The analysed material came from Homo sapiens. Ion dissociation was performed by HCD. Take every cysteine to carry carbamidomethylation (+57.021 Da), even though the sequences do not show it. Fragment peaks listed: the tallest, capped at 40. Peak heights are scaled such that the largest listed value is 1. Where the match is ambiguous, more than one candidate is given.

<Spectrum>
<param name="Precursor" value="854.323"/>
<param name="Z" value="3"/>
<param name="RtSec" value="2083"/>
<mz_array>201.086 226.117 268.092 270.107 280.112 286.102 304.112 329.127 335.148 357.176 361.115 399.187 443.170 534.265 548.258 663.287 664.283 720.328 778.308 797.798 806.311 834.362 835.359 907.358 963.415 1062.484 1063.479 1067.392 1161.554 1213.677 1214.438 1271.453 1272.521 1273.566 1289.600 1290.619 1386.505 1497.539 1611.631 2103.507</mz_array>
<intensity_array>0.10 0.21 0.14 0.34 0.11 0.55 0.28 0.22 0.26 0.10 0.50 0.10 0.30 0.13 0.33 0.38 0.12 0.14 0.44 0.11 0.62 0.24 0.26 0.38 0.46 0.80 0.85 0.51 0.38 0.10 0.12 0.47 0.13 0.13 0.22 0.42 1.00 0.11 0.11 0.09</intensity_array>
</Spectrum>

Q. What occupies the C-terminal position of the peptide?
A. Arginine, symbol R.

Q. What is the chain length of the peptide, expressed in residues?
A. The peptide has 21 residues.

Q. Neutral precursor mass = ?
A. The m/z less the proton mass (1.00728), all multiplied by 3, is 2559.947 Da.

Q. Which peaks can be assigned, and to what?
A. 335.15 is y2, 548.26 is y4, 663.29 is y5, 778.31 is y6, 907.36 is y7, 1067.39 is y8, 1214.44 is y9, 1271.45 is y10, 1386.51 is y11, 1611.63 is y13, 806.31 is y13²⁺, 201.09 is b2, 361.12 is b3, 1497.54 is y12-NH3, 797.80 is y13-NH3²⁺, 226.12 is internal PQ, 329.13 is internal PAC, 443.17 is internal PACN

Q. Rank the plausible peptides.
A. AECFPACNPQN[Deamidated]GFCEDDNVCR
Confidence in the match: high, 98%

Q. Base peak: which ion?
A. Peak m/z 1386.505 -> y11: the last 11 residues (NGFCEDDNVCR), charge 1+.